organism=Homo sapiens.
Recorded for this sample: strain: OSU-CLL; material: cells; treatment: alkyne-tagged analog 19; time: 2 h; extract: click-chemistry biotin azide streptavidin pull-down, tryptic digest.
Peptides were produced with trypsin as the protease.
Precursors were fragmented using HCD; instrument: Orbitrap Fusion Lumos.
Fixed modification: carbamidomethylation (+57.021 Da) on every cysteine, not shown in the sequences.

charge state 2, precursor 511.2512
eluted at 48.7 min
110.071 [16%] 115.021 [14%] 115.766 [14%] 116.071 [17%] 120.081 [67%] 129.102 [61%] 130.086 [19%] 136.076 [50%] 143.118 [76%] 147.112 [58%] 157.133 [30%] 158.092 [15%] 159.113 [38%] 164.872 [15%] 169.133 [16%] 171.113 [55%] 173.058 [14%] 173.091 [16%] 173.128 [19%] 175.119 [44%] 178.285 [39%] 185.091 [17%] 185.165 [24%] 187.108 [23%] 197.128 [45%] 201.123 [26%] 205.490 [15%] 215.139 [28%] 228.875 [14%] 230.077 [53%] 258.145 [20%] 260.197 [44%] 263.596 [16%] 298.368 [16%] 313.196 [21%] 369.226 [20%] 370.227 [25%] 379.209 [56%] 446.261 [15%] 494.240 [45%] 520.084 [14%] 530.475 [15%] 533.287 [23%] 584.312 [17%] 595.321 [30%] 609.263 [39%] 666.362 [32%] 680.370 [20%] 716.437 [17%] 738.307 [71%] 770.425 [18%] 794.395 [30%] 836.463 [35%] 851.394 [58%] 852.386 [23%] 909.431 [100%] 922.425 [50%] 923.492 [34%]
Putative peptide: VALEDDGFR
Conf.: firm
Modifications: none
Matched intensity: 31%
Cleavages seen: 7 of 8
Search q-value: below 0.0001
Order not fixed by the main ion series: G7-F8
Peak assignments: 120.081 [imm(F)], 143.118 [a_2], 158.092 [y_1-NH3], 171.113 [b_2], 175.119 [y_1], 379.209 [y_3], 494.240 [y_4], 609.263 [y_5], 738.307 [y_6], 851.394 [y_7], 922.425 [y_8]